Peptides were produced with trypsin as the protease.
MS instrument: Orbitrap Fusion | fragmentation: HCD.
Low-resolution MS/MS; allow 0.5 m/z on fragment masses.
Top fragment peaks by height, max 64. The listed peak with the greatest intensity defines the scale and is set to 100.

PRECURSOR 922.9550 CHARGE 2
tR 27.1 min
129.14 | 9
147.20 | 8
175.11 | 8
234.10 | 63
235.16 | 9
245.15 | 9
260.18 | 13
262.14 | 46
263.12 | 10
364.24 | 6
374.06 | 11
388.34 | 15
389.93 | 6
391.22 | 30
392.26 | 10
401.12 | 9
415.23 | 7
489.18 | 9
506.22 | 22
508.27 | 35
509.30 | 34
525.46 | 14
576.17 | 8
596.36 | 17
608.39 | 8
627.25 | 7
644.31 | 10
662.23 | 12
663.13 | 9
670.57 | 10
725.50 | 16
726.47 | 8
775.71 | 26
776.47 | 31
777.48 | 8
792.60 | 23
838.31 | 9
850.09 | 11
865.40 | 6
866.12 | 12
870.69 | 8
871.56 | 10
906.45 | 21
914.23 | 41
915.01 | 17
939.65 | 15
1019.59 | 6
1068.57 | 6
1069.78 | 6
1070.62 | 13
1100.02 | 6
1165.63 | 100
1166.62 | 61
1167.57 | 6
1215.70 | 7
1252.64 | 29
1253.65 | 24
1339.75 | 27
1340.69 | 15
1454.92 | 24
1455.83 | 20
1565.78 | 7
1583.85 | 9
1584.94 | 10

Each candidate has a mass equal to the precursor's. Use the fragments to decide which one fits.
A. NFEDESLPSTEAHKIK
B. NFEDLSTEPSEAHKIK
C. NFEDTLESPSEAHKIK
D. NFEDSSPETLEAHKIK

D, peptide NFEDSSPETLEAHKIK. Looking at matched b and y ions, we get 17 for A, 16 for B, 16 for C and 24 for D.

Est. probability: 0.99
Explained peaks: 129.14 y(1)-H2O, 147.20 y(1), 234.10 a(2), 245.15 b(2)-NH3, 260.18 y(2), 262.14 b(2), 374.06 b(3)-NH3, 388.34 y(3), 391.22 b(3), 392.26 b(3) isotope, 489.18 b(4)-NH3, 506.22 b(4), 508.27 y(4)-NH3, 525.46 y(4), 576.17 b(5)-NH3, 596.36 y(5), 662.23 b(6)-H2O, 670.57 y(12) 2+, 725.50 y(6), 726.47 y(6) isotope, 792.60 y(14) 2+, 850.09 b(15) 2+, 866.12 y(15) 2+, 906.45 b(8), 914.23 precursor-H2O 2+, 939.65 y(8), 1068.57 y(9), 1165.63 y(10), 1166.62 y(10) isotope, 1252.64 y(11), 1253.65 y(11) isotope, 1339.75 y(12), 1340.69 y(12) isotope, 1454.92 y(13), 1455.83 y(13) isotope, 1565.78 y(14)-H2O, 1583.85 y(14), 1584.94 y(14) isotope